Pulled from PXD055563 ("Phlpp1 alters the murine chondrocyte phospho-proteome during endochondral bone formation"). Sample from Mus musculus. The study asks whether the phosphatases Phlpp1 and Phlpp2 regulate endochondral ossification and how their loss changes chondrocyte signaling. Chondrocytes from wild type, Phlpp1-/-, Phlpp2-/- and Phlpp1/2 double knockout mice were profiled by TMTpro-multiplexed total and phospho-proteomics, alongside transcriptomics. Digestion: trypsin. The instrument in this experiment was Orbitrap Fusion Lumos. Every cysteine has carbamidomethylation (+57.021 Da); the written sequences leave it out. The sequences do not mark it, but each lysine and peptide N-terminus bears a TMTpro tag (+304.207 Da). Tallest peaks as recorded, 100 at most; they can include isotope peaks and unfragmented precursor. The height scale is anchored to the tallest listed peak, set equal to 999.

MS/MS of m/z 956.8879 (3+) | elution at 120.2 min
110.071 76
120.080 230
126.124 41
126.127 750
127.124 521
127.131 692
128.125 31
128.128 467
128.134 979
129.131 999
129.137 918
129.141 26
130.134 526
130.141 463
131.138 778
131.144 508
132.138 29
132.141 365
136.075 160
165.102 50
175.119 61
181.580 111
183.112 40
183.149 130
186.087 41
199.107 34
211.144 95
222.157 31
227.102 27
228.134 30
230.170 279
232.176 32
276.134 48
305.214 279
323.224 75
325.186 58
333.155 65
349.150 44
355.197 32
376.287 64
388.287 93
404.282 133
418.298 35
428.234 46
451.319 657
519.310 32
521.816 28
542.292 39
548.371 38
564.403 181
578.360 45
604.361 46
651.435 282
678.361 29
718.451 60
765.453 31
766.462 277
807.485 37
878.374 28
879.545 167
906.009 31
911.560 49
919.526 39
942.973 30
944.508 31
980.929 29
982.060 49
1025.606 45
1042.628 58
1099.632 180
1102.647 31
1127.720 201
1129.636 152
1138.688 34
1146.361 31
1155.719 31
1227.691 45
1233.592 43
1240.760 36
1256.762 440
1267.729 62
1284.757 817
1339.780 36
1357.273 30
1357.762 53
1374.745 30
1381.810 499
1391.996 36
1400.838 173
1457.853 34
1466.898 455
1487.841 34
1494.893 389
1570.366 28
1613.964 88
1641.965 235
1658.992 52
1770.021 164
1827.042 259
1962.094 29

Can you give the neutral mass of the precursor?
Multiplying (m/z − 1.00728) by 3 gives a neutral mass of 2867.642 Da.

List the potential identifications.
VGTRPINLEPIFQGYIDSLK
Match confidence: high
Other possibilities: none

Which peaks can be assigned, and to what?
ion	m/z
imm(F)	120.080
tag reporter	126.124
tag reporter	126.127
tag reporter	127.124
tag reporter	127.131
tag reporter	128.125
tag reporter	128.128
tag reporter	128.134
tag reporter	129.131
tag reporter	129.137
tag reporter	129.141
tag reporter	130.134
tag reporter	130.141
tag reporter	131.138
tag reporter	131.144
tag reporter	132.138
tag reporter	132.141
imm(Y)	136.075
PI-CO internal	183.149
QG internal	186.087
EP-CO internal	199.107
PI internal	211.144
EP internal	227.102
IN internal	228.134
FQ internal	276.134
tag ion	305.214
PIN internal	325.186
FQG internal	333.155
QGY internal	349.150
a1	376.287
b1	404.282
y1	451.319
b7²⁺	521.816
y2	564.403
b8²⁺	578.360
y3	651.435
b4	718.451
y4	766.462
y5	879.545
b6-NH3	911.560
b7-NH3	1025.606
b7	1042.628
y7	1099.632
a8	1127.720
b8-NH3	1138.688
b8	1155.719
y8	1227.691
a9	1256.762
b9-NH3	1267.729
b9	1284.757
y9	1374.745
b10	1381.810
a11	1466.898
y10	1487.841
b11	1494.893
a12	1613.964
b12	1641.965
b13	1770.021
b14	1827.042

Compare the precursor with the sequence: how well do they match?
By calculation the m/z is 956.8875, which means an error of +0.4 ppm.

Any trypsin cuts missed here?
None present.